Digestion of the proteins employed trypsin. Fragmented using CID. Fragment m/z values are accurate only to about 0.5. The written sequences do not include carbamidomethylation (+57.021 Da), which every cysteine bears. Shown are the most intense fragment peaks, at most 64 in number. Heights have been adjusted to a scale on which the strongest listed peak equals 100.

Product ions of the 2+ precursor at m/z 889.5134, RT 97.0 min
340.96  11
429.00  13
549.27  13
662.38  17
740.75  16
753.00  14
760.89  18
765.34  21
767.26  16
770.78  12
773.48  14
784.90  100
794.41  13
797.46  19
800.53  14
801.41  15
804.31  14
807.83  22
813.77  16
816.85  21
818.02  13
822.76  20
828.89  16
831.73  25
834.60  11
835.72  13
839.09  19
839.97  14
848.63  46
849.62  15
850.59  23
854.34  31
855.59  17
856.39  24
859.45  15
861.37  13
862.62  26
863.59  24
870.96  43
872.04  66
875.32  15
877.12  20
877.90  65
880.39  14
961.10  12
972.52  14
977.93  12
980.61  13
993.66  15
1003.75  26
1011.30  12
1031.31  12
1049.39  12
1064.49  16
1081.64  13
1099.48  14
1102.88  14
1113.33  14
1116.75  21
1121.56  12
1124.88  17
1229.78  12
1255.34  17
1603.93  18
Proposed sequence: LAVLYDTLNLLQFVR
Probability correct: 90%
PTMs: none
Elemental formula: C84H136N20O22
Theoretical neutral mass: 1777.0138 Da
Explained intensity: 11%
Bonds covered: 5 of 14
Neutral mass: 1777.012 Da
Stretches of unproven order: L1-A2, V3-N9, Q12-V14
Marked peaks:
340.96  11 n/a
429.00  13 n/a
549.27  13 y4
662.38  17 y5
740.75  16 n/a
753.00  14 n/a
760.89  18 n/a
765.34  21 n/a
767.26  16 n/a
770.78  12 n/a
773.48  14 n/a
784.90  100 n/a
794.41  13 n/a
797.46  19 y13++
800.53  14 n/a
801.41  15 n/a
804.31  14 n/a
807.83  22 n/a
813.77  16 n/a
816.85  21 n/a
818.02  13 n/a
822.76  20 n/a
828.89  16 n/a
831.73  25 n/a
834.60  11 n/a
835.72  13 n/a
839.09  19 n/a
839.97  14 n/a
848.63  46 n/a
849.62  15 n/a
850.59  23 n/a
854.34  31 n/a
855.59  17 n/a
856.39  24 n/a
859.45  15 n/a
861.37  13 n/a
862.62  26 n/a
863.59  24 n/a
870.96  43 n/a
872.04  66 n/a
875.32  15 n/a
877.12  20 n/a
877.90  65 n/a
880.39  14 prec-H2O++
961.10  12 n/a
972.52  14 n/a
977.93  12 n/a
980.61  13 n/a
993.66  15 n/a
1003.75  26 b9
1011.30  12 n/a
1031.31  12 n/a
1049.39  12 n/a
1064.49  16 n/a
1081.64  13 n/a
1099.48  14 n/a
1102.88  14 n/a
1113.33  14 n/a
1116.75  21 b10
1121.56  12 n/a
1124.88  17 n/a
1229.78  12 b11
1255.34  17 n/a
1603.93  18 b14